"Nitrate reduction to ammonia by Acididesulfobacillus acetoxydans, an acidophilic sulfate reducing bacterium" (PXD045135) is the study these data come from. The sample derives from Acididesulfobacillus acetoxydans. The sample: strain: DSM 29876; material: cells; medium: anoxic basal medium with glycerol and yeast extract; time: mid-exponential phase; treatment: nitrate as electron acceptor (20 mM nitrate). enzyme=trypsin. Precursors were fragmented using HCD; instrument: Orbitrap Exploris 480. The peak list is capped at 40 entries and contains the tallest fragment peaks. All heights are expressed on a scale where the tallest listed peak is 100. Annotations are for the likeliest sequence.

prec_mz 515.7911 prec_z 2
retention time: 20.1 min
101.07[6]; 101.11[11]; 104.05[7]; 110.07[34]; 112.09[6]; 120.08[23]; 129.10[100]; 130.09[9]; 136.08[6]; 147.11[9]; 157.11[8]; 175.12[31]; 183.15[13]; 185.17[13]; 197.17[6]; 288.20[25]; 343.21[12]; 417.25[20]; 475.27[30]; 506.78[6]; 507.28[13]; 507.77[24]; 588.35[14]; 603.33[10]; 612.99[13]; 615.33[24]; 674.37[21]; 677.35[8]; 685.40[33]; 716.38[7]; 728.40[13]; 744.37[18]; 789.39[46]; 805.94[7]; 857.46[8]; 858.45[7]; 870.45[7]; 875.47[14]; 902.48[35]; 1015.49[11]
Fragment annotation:
m/z 175.12: y1
m/z 417.25: y3
m/z 603.33: y4
m/z 674.37: y5
m/z 789.39: y6
m/z 902.48: y7
m/z 157.11: y1-H2O
m/z 101.11: a1
m/z 506.78: p-H2O²⁺
m/z 507.28: p-NH3²⁺
m/z 112.09: Imm-R-NH3
Best hit: KLDAWLER (99%)
Modifications: none
Calculated monoisotopic mass: 1029.5607 Da
Bond coverage: 6 of 7
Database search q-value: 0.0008
Protein: Glycosyl transferase group 1 (DEACI_0251, A0A8S0Y1L7)
Protein positions: 264-271
Species: Acididesulfobacillus acetoxydans
Order not shown by the fragments: L6-E7
Probably co-isolated: RFPVDELR (2+), giving y2 288.20, b5 615.33, y6 728.40, b6 744.37, b7 857.46, y7 875.47